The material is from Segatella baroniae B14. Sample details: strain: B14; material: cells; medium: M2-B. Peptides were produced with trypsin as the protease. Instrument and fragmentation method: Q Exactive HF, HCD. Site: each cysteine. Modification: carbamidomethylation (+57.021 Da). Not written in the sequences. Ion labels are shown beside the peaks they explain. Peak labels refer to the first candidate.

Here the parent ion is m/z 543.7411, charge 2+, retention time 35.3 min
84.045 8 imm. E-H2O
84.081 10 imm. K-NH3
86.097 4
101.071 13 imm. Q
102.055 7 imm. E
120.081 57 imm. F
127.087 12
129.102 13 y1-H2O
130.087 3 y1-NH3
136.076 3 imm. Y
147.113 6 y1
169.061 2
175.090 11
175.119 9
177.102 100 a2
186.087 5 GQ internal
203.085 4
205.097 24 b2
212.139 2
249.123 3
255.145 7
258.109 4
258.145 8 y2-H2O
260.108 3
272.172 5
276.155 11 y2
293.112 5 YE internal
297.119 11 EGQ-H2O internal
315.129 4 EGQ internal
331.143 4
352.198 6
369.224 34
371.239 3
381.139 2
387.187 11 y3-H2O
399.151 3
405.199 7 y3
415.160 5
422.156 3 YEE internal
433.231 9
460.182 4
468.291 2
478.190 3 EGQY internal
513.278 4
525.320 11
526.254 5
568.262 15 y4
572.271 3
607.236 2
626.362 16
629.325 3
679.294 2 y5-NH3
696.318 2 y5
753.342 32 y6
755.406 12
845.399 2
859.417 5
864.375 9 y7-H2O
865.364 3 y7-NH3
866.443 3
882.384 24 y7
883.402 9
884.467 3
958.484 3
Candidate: GFEGQYEEK, high, 99%
Modified residues: none; Elemental formula: C48H67N11O18; Calculated mass: 1085.4666 Da; Mass error: +1.0 ppm; Matched intensity: 64%; Bonds covered: 7 of 8; Source protein: Glutathione peroxidase (PBR_0431, D8DUF1); Taxon: Segatella baroniae; Observed mass: 1085.468 Da
Probable second peptide in the scan: AMQETGVPPR, 2+, precursor 543.27. Ions: y1 175.119, b2 203.085, y2 272.172, b3 331.143, y3 369.224, y4 468.291, y6 626.362, y7 755.406